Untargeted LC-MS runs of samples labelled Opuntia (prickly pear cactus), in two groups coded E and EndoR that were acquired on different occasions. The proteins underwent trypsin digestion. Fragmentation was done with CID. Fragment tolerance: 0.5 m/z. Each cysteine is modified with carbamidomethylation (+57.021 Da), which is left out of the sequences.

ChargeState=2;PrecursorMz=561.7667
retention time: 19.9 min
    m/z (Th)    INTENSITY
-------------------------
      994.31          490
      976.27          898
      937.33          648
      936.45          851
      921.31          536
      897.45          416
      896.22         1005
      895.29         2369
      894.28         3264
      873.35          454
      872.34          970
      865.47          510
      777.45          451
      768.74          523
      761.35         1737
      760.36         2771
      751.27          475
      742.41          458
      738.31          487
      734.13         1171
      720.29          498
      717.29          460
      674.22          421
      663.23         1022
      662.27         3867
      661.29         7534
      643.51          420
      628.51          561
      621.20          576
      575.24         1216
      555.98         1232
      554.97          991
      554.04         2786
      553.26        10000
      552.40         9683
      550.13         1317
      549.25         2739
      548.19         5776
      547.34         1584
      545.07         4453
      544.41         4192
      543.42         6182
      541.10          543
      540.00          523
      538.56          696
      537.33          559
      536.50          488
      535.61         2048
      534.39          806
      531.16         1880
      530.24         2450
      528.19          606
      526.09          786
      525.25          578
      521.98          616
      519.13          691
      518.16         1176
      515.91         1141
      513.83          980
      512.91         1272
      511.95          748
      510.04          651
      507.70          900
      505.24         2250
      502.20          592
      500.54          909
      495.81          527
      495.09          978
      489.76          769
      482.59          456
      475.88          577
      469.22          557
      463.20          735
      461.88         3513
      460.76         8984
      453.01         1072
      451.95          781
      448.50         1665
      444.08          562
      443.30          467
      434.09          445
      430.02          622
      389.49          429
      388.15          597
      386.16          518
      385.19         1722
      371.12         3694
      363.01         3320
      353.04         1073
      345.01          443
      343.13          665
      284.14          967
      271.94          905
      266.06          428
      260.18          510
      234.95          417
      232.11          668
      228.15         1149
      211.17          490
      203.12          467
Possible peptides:
#1 SDCVIYTHK | very high, 99%
Matched intensity: 38%
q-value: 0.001
Precursor neutral mass: 1121.519 Da
Residues the ladder does not order: none
What each peak is: 284.14 is y2; 385.19 is y3; 548.19 is y4; 661.29 is y5; 760.36 is y6; 460.76 is y7 2+; 518.16 is y8 2+; 203.12 is b2; 363.01 is b3; 575.24 is b5; 738.31 is b6; 976.27 is b8; 530.24 is y4-H2O; 742.41 is y6-H2O; 345.01 is b3-H2O; 444.08 is b4-H2O; 720.29 is b6-H2O; 434.09 is a4; 552.40 is precursor-H2O 2+; 386.16 is y3 M+1; 549.25 is y4 M+1; 662.27 is y5 M+1; 761.35 is y6 M+1